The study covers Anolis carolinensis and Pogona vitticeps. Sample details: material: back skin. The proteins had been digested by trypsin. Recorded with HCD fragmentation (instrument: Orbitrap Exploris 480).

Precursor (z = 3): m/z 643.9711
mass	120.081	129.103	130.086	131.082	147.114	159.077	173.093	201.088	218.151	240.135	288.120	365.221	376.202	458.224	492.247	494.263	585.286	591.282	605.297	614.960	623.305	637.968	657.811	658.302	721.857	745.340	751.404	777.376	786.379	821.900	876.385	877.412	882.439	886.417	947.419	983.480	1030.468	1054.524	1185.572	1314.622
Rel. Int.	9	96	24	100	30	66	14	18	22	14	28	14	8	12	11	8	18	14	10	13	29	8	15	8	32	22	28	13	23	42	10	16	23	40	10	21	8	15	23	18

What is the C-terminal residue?
Lysine (K).

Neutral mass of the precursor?
1928.891 Da, where the mass equals 3 times (m/z − 1.00728).

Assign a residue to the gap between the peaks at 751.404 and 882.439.
The gap is 131.035, which matches methionine (M), residue mass 131.040.

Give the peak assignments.
147.114: y1
218.151: y2
365.221: y3
494.263: y4
623.305: y5
751.404: y6
376.202: y6^2
882.439: y7
983.480: y8
492.247: y8^2
1054.524: y9
1185.572: y10
1314.622: y11
657.811: y11^2
721.857: y12^2
786.379: y13^2
821.900: y14^2
886.417: y15^2
591.282: y15^3
614.960: y16^3
159.077: b2
288.120: b3
745.340: b7
876.385: b8
947.419: b9
129.103: y1-18
130.086: y1-17
605.297: y5-18
777.376: y13-18^2
877.412: y15-18^2
1030.468: b10-18
131.082: a2
637.968: p-18^3
173.093: internal-AT
201.088: internal-AE
458.224: internal-EAEK
120.081: immonium F

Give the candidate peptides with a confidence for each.
SAEAEKEMATMKEEFAK
Estimated probability: 99%
Other contenders: none